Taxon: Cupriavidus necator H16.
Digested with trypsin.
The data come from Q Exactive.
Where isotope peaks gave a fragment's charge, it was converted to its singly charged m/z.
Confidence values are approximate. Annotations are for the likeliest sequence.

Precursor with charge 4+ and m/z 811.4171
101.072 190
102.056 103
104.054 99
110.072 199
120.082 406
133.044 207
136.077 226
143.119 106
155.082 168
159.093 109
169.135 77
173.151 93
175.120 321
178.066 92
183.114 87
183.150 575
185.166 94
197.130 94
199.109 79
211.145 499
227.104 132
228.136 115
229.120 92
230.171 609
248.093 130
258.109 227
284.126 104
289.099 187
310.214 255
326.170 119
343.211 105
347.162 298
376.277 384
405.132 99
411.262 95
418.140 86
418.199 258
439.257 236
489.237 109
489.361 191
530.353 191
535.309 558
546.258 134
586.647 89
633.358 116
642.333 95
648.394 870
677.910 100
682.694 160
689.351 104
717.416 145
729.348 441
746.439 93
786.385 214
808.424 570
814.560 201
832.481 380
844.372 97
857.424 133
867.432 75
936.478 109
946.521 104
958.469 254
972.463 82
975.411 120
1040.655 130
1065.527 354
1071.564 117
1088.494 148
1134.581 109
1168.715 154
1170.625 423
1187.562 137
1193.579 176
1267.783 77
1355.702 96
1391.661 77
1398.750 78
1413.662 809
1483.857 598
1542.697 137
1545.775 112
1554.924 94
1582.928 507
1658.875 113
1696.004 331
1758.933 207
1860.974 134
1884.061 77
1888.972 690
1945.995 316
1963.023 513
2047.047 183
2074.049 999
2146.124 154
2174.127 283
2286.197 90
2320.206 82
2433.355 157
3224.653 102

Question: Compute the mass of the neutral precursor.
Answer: M = (m/z − 1.00728) × 4 = 3241.639 Da.

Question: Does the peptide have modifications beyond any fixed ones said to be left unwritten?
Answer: Modified: yes (a TMT 6/10/11-plex tag on the N-terminus and carbamidomethylation on C5).

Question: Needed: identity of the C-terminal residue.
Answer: R (arginine).

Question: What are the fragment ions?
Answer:
| m/z | ion |
|---|---|
| 175.12 | y1+ |
| 729.35 | y7+ |
| 844.37 | y8+ |
| 975.41 | y9+ |
| 1088.49 | y10+ |
| 1187.56 | y11+ |
| 1413.66 | y13+ |
| 1542.70 | y14+ |
| 535.31 | b3+ |
| 648.39 | b4+ |
| 808.42 | b5+ |
| 936.48 | b6+ |
| 1065.53 | b7+ |
| 1193.58 | b9+ |
| 228.14 | int(AGV) |
| 258.11 | int(EAG) |
| 310.21 | int(VPI) |
| 326.17 | int(VEP) |
| 418.14 | int(C[Carbamidomethyl]QE) |
| 439.26 | int(PIVE) |
| 101.07 | Imm-Q |
| 102.06 | Imm-E |
| 104.05 | Imm-M |
| 110.07 | Imm-H |
| 133.04 | Imm-C(cam) |
| 136.08 | Imm-Y |
| 230.17 | whole tag |

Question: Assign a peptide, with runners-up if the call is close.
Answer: [TMT6plex]-YAAIC[Carbamidomethyl]QEAGVVPIVEPEVLMDGAHSMAR [90%]

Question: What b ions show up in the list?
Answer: b3, b4, b5, b6, b7 and b9.

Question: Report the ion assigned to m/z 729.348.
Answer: The signal at m/z 729.348 is annotated y7+: the last 7 residues (GAHSMAR), charge 1+.